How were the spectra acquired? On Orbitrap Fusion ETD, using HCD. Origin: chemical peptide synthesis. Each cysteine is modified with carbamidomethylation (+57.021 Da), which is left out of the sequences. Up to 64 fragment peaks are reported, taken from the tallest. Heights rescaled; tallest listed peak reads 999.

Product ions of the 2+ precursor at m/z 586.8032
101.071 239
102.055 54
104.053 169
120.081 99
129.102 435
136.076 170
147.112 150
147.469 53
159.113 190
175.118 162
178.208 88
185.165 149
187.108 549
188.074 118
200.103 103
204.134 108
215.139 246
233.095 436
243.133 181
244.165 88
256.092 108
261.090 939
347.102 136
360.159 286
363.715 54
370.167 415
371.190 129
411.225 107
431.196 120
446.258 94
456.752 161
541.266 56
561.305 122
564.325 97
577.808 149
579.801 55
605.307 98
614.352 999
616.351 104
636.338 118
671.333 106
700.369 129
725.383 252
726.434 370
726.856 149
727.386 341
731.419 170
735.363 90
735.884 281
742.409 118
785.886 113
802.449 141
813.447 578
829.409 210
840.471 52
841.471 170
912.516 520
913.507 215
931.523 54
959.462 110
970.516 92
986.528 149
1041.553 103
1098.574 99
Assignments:
y1+ 147.112
y2+ 204.134
y4+ 446.258
y6+ 614.352
y7+ 742.409
y8+ 813.447
y9+ 912.516
y10+ 1041.553
b2+ 261.090
b3+ 360.159
b4+ 431.196
y1-H2O+ 129.102
y2-NH3+ 187.108
y7-NH3+ 725.383
a2+ 233.095
int(AQ) 200.103
int(LE-CO) 215.139
int(LE) 243.133
int(ALEG) 371.190
int(PALE) 411.225
imm. Q 101.071
imm. E 102.055
imm. M 104.053
y9+ isotope 913.507
What it could be:
1. MEVAQPALEGK (confidence 0.99)
Modified residues: none | Bonds covered: 8 of 10 | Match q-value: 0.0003 | Measured neutral mass: 1171.592 Da | Termini: one end was not made by the enzyme